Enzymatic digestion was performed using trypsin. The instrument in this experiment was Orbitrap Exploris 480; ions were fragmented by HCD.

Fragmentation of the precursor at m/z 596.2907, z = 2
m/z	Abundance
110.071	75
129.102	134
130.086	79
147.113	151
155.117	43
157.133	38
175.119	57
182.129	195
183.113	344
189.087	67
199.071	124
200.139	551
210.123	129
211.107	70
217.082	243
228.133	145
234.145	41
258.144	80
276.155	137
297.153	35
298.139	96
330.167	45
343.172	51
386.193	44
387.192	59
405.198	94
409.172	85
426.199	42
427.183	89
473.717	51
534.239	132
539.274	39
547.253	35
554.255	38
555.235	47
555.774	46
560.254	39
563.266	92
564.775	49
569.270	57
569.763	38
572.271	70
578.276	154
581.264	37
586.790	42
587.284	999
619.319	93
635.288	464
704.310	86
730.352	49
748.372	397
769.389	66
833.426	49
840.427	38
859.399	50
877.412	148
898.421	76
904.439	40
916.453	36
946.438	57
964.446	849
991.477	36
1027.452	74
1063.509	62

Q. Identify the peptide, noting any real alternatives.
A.
1) QVSELTEEEK (99%)

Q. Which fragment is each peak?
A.
129.102 y1-H2O
130.086 y1-NH3
147.113 y1
189.087 SE-CO internal
199.071 SE-H2O internal
200.139 a2
210.123 b2-H2O
211.107 b2-NH3
217.082 SE internal
228.133 b2
258.144 y2-H2O
276.155 y2
297.153 b3-H2O
298.139 b3-NH3
330.167 SEL internal
387.192 y3-H2O
405.198 y3
426.199 b4-H2O
427.183 b4-NH3
473.717 y8-H2O^2
534.239 y4
587.284 p-H2O^2
635.288 y5
748.372 y6
859.399 y7-H2O
877.412 y7
898.421 b8-H2O
946.438 y8-H2O
964.446 y8
1027.452 b9-H2O
1063.509 y9

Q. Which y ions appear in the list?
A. y1, y2, y3, y4, y5, y6, y7, y8 and y9.

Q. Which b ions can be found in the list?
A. b2.

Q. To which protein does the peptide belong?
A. Small ribosomal subunit protein uS7m (Mrps7, Q5I0K8), residues 54 to 63.